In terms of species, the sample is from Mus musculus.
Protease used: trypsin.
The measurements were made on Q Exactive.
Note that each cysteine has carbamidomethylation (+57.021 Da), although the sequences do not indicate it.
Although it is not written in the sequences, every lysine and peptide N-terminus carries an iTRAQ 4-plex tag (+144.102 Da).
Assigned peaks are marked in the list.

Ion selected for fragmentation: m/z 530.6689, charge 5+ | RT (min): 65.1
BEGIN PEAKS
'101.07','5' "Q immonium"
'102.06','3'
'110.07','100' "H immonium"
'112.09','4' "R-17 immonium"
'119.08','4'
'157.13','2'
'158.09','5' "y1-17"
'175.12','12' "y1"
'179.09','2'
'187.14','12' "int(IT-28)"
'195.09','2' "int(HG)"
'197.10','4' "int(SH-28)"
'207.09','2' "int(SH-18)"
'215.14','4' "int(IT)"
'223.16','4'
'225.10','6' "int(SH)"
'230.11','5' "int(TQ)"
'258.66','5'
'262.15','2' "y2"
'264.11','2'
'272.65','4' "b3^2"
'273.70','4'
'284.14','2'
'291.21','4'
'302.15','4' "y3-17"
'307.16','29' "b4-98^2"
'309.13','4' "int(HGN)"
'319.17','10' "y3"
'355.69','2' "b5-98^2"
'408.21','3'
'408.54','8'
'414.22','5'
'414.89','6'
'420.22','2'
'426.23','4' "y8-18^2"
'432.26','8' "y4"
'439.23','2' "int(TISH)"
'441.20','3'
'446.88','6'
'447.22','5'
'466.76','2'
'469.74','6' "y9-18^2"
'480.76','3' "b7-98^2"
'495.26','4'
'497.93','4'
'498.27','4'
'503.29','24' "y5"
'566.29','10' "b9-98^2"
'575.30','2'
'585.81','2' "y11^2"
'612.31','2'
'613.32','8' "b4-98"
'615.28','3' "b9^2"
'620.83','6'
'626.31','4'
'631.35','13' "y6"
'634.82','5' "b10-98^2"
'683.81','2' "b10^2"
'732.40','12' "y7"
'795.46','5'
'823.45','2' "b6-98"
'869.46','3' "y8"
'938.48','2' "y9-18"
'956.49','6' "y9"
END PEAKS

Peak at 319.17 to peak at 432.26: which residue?
The observed gap, 113.09, agrees with the residue mass of leucine or isoleucine (L/I), 113.08.

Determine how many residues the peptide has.
22 residues long.

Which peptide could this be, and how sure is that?
DRQS[Phospho]PLHGNHITISHTQAIGSR, very high

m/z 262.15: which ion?
m/z 262.15 is y2: the last 2 residues (SR), charge 1+.